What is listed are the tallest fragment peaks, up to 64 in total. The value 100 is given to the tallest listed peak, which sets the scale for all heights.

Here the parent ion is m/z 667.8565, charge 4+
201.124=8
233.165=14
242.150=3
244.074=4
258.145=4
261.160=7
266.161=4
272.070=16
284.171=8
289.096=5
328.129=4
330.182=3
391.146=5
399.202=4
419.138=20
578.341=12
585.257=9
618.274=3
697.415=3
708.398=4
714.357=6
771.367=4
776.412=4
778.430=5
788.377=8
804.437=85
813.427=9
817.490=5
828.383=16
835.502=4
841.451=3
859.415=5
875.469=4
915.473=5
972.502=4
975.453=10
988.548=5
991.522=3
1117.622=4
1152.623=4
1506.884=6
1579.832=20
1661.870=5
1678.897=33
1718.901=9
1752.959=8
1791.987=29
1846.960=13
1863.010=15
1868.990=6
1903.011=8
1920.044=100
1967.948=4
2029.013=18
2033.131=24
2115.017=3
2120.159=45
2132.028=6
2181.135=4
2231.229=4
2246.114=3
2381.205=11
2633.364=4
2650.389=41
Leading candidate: QC(cam)FLSLGALVNRITYQPEFKQR, probable
Modified residues: carbamidomethylation on C2 | Molecular formula: C120H190N34O33S | Calculated monoisotopic mass: 2667.3955 Da | Precursor mass error: +0.5 ppm | Share of listed intensity explained: 67% | Order taken from the database: Q1-C2, F3-L4, N11-Q16, P17-E18, F19-R22
Labelled peaks: 578.341 y4, 804.437 y6, 1579.832 y12, 1678.897 y13, 1791.987 y14, 1863.010 y15, 1920.044 y16, 2033.131 y17, 2120.159 y18, 289.096 b2, 915.473 y7-NH3, 1661.870 y13-NH3, 1903.011 y16-NH3, 272.070 b2-NH3, 419.138 b3-NH3, 618.274 b5-H2O, 788.377 b7-H2O, 859.415 b8-H2O, 972.502 b9-H2O, 778.430 b14-H2O 2+, 1718.901 b15-H2O, 1846.960 b16-H2O, 201.124 internal LS, 233.165 internal FL-CO, 242.150 internal LGA, 258.145 internal SLG, 261.160 internal FL

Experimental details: Sample from Nematostella vectensis. Protein digestion was performed with trypsin. Instrument = Q Exactive. Processing: isotope clusters collapsed and converted to charge 1; other peaks left as measured.